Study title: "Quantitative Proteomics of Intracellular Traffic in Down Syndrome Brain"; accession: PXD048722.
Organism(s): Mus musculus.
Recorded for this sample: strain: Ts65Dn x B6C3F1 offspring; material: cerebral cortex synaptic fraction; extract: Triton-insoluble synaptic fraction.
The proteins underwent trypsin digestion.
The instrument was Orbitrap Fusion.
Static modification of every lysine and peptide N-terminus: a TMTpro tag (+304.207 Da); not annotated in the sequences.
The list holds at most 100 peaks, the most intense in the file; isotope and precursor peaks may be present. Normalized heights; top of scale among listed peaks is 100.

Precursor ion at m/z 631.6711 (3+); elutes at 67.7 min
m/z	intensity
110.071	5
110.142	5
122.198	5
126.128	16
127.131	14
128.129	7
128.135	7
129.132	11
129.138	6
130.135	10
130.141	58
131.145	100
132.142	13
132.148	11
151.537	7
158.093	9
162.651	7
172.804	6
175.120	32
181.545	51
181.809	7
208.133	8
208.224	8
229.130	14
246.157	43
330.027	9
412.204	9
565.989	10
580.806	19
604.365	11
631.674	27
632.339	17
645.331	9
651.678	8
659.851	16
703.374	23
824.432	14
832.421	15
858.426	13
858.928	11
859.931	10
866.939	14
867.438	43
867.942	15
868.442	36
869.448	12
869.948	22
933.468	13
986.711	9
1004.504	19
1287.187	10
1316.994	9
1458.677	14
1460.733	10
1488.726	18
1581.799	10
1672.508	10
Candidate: LGEERATEAGSLEAR, probability 0.99
Molecular formula: C72[13C]7H134N22[15N]2O29
Monoisotopic mass: 1891.9924 Da
Precursor mass error: -0.5 ppm
Backbone bonds with an ion: 9 of 14
Protein match: Rho guanine nucleotide exchange factor 2 (Arhgef2, Q60875)
Neutral mass: 1891.991 Da
Order not shown by the fragments: L1-E3, A9-G10, S11-E13
Assignments: 126.128: reporter ion, 127.131: reporter ion, 128.129: reporter ion, 128.135: reporter ion, 129.132: reporter ion, 129.138: reporter ion, 130.135: reporter ion, 130.141: reporter ion, 131.145: reporter ion, 132.142: reporter ion, 132.148: reporter ion, 158.093: y1-NH3+, 175.120: y1+, 229.130: y2-NH3+, 246.157: y2+, 580.806: y11++, 604.365: b3+, 631.674: precursor+++, 645.331: y12++, 659.851: b10++, 703.374: y7+, 824.432: b13++, 832.421: y8+, 933.468: y9+, 1004.504: y10+, 1458.677: y14-NH3+